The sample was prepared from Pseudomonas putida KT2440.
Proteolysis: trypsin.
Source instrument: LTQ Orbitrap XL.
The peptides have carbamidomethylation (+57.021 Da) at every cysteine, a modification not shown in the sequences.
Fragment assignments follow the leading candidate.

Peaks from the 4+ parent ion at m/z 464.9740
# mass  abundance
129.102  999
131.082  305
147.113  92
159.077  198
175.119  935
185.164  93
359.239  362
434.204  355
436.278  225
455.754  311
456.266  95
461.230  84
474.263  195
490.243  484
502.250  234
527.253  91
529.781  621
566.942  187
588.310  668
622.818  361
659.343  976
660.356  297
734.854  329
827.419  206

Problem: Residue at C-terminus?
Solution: R = arginine.

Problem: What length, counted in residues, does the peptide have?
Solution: 18 residues long.

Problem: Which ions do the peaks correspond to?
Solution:
659.343 → y6
175.119 → y1
588.310 → y5
529.781 → y10^2+
490.243 → y14^3+
359.239 → y3
622.818 → y12^2+
734.854 → y14^2+
131.082 → a2
159.077 → b2
474.263 → y4
566.942 → y16^3+
461.230 → y13^3+

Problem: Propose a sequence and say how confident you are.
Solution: ASTESHADVGDKANDALR
ID confidence: firm
Lower-ranked matches: none

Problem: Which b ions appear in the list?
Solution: b2.

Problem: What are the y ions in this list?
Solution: y1, y3, y4, y5, y6, y10, y12, y13, y14 and y16.